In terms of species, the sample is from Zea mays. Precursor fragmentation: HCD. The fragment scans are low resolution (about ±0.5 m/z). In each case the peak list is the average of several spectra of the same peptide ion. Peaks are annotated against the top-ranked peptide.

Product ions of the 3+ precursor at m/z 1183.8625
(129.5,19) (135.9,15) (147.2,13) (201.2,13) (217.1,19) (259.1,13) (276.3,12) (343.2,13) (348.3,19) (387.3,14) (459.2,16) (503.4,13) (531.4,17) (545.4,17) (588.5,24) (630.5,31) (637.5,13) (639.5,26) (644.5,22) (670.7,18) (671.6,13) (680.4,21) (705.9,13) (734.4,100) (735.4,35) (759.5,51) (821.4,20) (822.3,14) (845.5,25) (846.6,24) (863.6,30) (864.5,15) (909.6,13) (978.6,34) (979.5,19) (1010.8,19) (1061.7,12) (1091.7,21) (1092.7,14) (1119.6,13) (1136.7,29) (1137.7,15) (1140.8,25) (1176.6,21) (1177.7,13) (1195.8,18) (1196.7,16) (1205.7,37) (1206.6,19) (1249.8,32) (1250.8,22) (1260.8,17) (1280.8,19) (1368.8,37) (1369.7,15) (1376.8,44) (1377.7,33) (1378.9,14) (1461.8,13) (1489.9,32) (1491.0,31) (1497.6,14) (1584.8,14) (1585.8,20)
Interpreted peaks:
147.2  y1
276.3  y2
637.5  y5
734.4  y6
863.6  y7
978.6  y8
1205.7  y10
1368.8  y11
1497.6  y12
1584.8  y13
644.5  b6
759.5  b7
1061.7  b10
1176.6  b11
639.5  b12^2
1376.8  b13
1489.9  b14
387.3  y3-H2O
845.5  y7-H2O
1260.8  b12-NH3
503.4  a5
531.4  b5 or b10^2
1091.7  y9 or b20^2
735.4  y6 iso1
864.5  y7 iso1
979.5  y8 iso1
1177.7  b11 iso1
1206.6  y10 iso1
1369.7  y11 iso1
1377.7  b13 iso1
1491.0  b14 iso1
First choice: RTSSVLDSTNDTVISEEMSEYNLDEPTMEEK (confident)
Modified residues: none; Calculated monoisotopic mass: 3548.5658 Da; Cleavages seen: 17 of 30